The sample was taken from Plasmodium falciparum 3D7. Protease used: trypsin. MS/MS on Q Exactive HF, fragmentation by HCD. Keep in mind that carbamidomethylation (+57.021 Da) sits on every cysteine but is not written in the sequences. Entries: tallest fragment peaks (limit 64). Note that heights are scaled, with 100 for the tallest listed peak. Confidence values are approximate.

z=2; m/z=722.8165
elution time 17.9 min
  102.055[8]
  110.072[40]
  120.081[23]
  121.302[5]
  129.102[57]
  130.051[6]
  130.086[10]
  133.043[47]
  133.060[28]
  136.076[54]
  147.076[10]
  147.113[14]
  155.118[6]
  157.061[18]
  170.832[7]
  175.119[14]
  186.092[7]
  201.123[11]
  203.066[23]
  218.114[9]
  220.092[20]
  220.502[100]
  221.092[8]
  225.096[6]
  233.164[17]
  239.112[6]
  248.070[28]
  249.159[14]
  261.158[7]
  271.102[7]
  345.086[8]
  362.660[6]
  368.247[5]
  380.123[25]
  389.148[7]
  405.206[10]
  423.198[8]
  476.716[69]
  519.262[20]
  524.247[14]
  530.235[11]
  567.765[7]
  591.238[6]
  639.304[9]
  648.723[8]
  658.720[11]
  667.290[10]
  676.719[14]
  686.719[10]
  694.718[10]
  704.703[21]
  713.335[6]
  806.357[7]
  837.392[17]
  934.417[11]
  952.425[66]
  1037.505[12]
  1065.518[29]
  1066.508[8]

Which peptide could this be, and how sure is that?
- YGAHTHGIDICSN: confident, 99%

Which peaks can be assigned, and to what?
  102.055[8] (?)
  110.072[40] (Imm-H)
  120.081[23] (?)
  121.302[5] (?)
  129.102[57] (?)
  130.051[6] (?)
  130.086[10] (?)
  133.043[47] (Imm-C(cam))
  133.060[28] (y1)
  136.076[54] (Imm-Y)
  147.076[10] (?)
  147.113[14] (?)
  155.118[6] (?)
  157.061[18] (?)
  170.832[7] (?)
  175.119[14] (?)
  186.092[7] (?)
  201.123[11] (?)
  203.066[23] (y2-NH3)
  218.114[9] (?)
  220.092[20] (y2)
  220.502[100] (?)
  221.092[8] (b2)
  225.096[6] (?)
  233.164[17] (?)
  239.112[6] (int HT)
  248.070[28] (int CS)
  249.159[14] (?)
  261.158[7] (?)
  271.102[7] (?)
  345.086[8] (?)
  362.660[6] (b7^2)
  368.247[5] (?)
  380.123[25] (y3)
  389.148[7] (int DIC)
  405.206[10] (?)
  423.198[8] (int HGID)
  476.716[69] (b9^2)
  519.262[20] (?)
  524.247[14] (b10-H2O^2)
  530.235[11] (b5)
  567.765[7] (?)
  591.238[6] (?)
  639.304[9] (?)
  648.723[8] (?)
  658.720[11] (?)
  667.290[10] (b6)
  676.719[14] (?)
  686.719[10] (?)
  694.718[10] (?)
  704.703[21] (?)
  713.335[6] (?)
  806.357[7] (?)
  837.392[17] (b8)
  934.417[11] (b9-H2O)
  952.425[66] (b9)
  1037.505[12] (?)
  1065.518[29] (b10)
  1066.508[8] (?)

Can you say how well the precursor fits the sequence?
Calculation gives m/z 722.8173, hence an error of -1.2 ppm.